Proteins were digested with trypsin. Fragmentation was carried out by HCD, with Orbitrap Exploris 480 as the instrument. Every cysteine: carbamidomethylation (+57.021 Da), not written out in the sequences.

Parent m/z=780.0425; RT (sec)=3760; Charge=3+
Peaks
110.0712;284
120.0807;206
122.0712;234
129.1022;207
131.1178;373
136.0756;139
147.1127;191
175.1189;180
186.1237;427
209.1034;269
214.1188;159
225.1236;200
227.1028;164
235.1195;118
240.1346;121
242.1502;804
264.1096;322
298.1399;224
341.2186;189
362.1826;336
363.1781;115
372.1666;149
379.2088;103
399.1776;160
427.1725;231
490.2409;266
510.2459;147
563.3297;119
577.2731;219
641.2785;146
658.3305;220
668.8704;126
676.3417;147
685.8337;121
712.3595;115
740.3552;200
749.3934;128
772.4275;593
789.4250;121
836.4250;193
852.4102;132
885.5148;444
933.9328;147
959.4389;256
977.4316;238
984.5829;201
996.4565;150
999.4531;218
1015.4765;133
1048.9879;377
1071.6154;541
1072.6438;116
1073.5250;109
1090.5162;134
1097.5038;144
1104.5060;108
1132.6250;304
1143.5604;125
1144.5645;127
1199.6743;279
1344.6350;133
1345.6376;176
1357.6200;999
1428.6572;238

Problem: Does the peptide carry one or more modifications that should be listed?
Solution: No reportable modification.

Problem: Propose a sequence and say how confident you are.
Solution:
#1 IQVMFGPHAPYTCSGEFLQR, probability 0.99

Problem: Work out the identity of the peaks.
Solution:
110.07 immonium H
120.08 immonium F
136.08 immonium Y
175.12 y1
225.12 b2-NH3
242.15 b2
341.22 b3
363.18 GPHA internal
563.33 y4
676.34 b6
749.39 y6
836.43 y7
933.93 y16^2+
996.46 y8
999.45 y17^2+
1048.99 y18^2+
1097.50 y9
1104.51 y19-NH3^2+
1357.62 y11
1428.66 y12

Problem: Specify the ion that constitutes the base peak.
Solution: The peak at m/z 1357.6200 comes from y11, that is, the last 11 residues (PYTCSGEFLQR), charge 1+.

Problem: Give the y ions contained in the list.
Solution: y1, y4, y6, y7, y8, y9, y11, y12, y16, y17 and y18.